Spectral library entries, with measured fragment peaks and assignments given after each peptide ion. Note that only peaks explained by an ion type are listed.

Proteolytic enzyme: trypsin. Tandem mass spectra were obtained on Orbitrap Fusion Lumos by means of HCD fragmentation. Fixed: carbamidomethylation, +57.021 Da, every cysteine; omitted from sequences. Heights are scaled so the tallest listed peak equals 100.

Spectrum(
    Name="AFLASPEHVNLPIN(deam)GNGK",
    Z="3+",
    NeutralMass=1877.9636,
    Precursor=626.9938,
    msms=[(157.1333,5,"internal LA-CO"),(185.1275,5,"internal LA"),(191.1174,100,"a2"),(204.1336,8,"y2"),(211.1429,4,"internal LP"),(219.1123,57,"b2"),(318.1767,6,"y3"),(332.1963,20,"b3"),(350.6838,7,"y7^2"),(364.1614,6,"internal PEH"),(375.1981,21,"y4"),(403.2349,5,"b4"),(473.1998,6,"y5-NH3"),(490.2248,38,"y5"),(582.3113,8,"y11^2"),(690.3605,12,"internal PEHVNL"),(695.3589,47,"y13^2"),(700.3620,55,"y7"),(738.8742,34,"y14^2"),(765.3912,13,"y15-H2O^2"),(774.3929,35,"y15^2"),(774.8939,39,"y15^2 iso1"),(813.4390,6,"y8"),(821.9269,6,"y16-H2O^2"),(822.4260,7,"y16-NH3^2"),(830.9357,42,"y16^2"),(927.4880,25,"y9"),(1026.5542,12,"y10")]
)
Match probability: 99%